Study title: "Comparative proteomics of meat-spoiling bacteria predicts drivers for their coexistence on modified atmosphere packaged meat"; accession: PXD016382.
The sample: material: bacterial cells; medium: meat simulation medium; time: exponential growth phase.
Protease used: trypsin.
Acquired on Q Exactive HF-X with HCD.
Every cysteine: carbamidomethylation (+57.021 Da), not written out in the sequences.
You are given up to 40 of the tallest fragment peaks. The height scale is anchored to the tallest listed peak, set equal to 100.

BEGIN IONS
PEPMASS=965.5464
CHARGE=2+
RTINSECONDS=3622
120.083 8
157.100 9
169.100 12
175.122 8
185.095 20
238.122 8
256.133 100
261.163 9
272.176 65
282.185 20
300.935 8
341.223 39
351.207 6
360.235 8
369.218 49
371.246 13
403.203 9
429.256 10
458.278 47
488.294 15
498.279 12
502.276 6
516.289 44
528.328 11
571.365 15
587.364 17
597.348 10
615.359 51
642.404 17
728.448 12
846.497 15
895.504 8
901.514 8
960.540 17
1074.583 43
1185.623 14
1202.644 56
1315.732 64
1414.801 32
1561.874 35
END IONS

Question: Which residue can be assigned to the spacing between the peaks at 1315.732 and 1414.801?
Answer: Gap: 99.069 | Match: valine (V) | Residue mass: 99.068

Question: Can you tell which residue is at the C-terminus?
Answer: R, that is, arginine.

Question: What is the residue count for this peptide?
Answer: A total of 18 residues.

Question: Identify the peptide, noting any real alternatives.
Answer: SPAIFVIQNNGFAISVPR
Reliability: 0.99

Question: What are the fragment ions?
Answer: 120.083 imm(F); 157.100 a2; 169.100 internal PA; 175.122 y1; 185.095 b2; 238.122 b3-18; 256.133 b3; 261.163 internal IF; 272.176 y2; 282.185 internal PAI; 341.223 a4; 351.207 b4-18; 360.235 internal IFV; 369.218 b4; 371.246 y3; 429.256 internal PAIF; 458.278 y4; 488.294 a5; 498.279 b5-18; 516.289 b5; 528.328 internal PAIFV; 571.365 y5; 587.364 a6; 597.348 b6-18; 615.359 b6; 642.404 y6; 728.448 b7; 846.497 y8; 960.540 y9; 1074.583 y10; 1185.623 y11-17; 1202.644 y11; 1315.732 y12; 1414.801 y13; 1561.874 y14

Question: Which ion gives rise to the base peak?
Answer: m/z 256.133 corresponds to b3, i.e. the first 3 residues (SPA), charge 1+.